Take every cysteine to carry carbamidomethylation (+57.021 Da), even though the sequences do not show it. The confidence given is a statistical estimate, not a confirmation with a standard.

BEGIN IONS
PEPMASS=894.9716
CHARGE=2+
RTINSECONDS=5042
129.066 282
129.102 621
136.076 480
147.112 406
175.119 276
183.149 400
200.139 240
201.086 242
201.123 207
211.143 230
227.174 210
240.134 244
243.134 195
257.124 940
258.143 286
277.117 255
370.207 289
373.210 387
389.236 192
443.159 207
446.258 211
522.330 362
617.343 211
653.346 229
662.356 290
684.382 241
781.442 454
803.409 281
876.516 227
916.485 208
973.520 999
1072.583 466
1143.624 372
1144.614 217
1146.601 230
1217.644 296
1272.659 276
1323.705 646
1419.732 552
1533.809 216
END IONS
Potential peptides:
- GAQIFEAVGLADEVIEK, secure
Modified residues: none
Calculated monoisotopic mass: 1787.9305 Da
Share of listed intensity explained: 52%
Order not shown by the fragments: G1-A2, A11-D12, E13-V14, I15-E16
Fragment ions: 147.112 = y1 +K, 389.236 = y3 +IE, 617.343 = y5 +EV, 803.409 = y7 +AD, 916.485 = y8 +L, 973.520 = y9 +G, 1072.583 = y10 +V, 1143.624 = y11 +A, 1272.659 = y12 +E, 1419.732 = y13 +F, 129.066 = b2 +GA, 257.124 = b3 +Q, 370.207 = b4 +I, 129.102 = y1-18, 258.143 = y2-18, 201.086 = int EA, 243.134 = int IE, 277.117 = int FE

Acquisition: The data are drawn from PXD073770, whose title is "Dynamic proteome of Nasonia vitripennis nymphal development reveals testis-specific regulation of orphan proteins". Sample organism: Nasonia vitripennis. The sample was digested using trypsin. Note that the instrument was Q Exactive HF.